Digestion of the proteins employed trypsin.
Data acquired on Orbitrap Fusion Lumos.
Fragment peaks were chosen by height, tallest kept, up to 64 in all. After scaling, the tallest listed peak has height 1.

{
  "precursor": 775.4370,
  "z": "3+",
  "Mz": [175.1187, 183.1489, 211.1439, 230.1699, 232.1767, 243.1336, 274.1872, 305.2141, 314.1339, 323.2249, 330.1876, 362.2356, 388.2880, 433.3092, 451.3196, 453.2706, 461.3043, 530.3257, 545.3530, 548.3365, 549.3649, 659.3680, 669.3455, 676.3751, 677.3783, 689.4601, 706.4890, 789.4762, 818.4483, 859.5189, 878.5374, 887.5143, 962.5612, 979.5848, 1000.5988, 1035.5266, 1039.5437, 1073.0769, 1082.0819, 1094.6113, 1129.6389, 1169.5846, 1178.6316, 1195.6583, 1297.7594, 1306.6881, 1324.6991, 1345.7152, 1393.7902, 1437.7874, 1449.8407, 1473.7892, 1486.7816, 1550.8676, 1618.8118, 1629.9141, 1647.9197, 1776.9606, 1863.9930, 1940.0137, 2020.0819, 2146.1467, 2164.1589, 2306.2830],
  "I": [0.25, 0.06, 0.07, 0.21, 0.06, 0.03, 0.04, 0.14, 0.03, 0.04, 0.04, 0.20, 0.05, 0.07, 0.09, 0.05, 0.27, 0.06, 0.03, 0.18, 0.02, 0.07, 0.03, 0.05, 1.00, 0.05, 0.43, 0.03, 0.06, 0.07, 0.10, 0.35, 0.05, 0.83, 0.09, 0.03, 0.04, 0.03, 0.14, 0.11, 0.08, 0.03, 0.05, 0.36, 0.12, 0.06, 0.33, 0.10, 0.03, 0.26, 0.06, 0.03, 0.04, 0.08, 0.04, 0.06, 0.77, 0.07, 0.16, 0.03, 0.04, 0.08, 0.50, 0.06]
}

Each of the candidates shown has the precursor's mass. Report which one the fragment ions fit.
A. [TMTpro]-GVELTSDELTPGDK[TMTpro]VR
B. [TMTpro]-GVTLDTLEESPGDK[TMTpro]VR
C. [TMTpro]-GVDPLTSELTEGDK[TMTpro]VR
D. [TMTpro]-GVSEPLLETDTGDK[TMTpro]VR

Selected: D, [TMTpro]-GVSEPLLETDTGDK[TMTpro]VR. Ion matches (b and y): 8 for A, 8 for B, 10 for C and 22 for D.

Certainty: 0.99
Peaks accounted for:
b4	677.3783
y6	979.5848
y12	1647.9197
y3	706.4890
y8	1195.6583
b6	887.5143
y9	1324.6991
b2	461.3043
y10	1437.7874
y1	175.1187
b1	362.2356
b3	548.3365
y14	1863.9930
tag ion	305.2141
y7	1094.6113
b10	1345.7152
y5	878.5374
b7	1000.5988
b8	1129.6389
y11	1550.8676
a2	433.3092
int. PL	211.1439
b4-H2O	659.3680
a6	859.5189
y13	1776.9606
int. PL-CO	183.1489
y12-H2O	1629.9141
b3-H2O	530.3257
y9-H2O	1306.6881
y3-NH3	689.4601
y6-NH3	962.5612
y8-NH3	1178.6316
int. EPLL	453.2706
b13	1618.8118
y2	274.1872
int. SEP	314.1339
int. PLLETD	669.3455
int. LE	243.1336